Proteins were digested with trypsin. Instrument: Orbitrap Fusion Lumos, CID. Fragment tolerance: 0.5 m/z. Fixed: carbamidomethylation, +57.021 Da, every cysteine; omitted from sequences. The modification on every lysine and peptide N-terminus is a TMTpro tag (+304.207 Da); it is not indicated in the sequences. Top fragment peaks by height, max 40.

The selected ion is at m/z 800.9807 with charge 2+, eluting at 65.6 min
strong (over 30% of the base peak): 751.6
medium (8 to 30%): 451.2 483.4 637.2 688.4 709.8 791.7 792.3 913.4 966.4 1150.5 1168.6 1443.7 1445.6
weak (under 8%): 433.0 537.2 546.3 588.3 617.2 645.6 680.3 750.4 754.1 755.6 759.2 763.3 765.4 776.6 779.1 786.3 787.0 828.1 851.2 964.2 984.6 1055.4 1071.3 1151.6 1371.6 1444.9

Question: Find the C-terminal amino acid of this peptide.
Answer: That is lysine (K).

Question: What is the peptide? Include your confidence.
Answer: QLAAYIADK
Conf.: 0.99
Alternative assignments: nothing close

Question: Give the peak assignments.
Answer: [(451.2, "y1"), (1150.5, "b8"), (637.2, "y3"), (913.4, "y5"), (791.7, "prec-18^2+"), (688.4, "b4"), (966.4, "y6-18"), (1168.6, "y8"), (617.2, "b3"), (1055.4, "y7"), (546.3, "b2"), (750.4, "y4")]